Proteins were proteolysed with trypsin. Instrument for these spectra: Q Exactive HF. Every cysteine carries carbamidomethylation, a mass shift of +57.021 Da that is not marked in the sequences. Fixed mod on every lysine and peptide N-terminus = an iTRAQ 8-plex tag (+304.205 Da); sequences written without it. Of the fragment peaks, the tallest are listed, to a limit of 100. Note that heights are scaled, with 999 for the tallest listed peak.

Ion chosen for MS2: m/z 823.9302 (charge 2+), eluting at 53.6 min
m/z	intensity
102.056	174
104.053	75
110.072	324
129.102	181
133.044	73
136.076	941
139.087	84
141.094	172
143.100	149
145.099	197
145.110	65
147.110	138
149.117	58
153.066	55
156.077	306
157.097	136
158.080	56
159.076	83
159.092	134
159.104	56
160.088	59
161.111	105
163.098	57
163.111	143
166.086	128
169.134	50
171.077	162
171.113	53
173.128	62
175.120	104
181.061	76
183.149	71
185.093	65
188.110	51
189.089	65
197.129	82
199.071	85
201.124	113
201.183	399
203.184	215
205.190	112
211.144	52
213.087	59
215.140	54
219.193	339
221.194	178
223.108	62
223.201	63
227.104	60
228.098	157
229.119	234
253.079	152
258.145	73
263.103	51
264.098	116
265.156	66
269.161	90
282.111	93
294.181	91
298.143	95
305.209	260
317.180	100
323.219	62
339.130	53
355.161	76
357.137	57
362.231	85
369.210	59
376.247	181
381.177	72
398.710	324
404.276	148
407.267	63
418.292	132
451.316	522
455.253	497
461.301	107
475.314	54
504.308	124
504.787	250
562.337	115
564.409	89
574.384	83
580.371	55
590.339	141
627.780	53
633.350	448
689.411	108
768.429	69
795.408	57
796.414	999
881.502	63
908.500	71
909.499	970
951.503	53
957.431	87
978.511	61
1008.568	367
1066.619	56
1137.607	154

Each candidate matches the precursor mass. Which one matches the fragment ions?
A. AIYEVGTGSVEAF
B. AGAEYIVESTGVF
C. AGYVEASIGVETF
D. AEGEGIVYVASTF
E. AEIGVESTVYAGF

AGAEYIVESTGVF, option B. Ion types: b and y; matched: 2 for A, 9 for B, 2 for C, 2 for D and 3 for E.

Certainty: confident, 99%
Labelled peaks:
y1 166.086
y2 265.156
b1 376.247
b3 504.308
b4 633.350
b5 796.414
b6 909.499
b7 1008.568
b8 1137.607
a6 881.502
int(TGV) 258.145
Imm-E 102.056
Imm-Y 136.076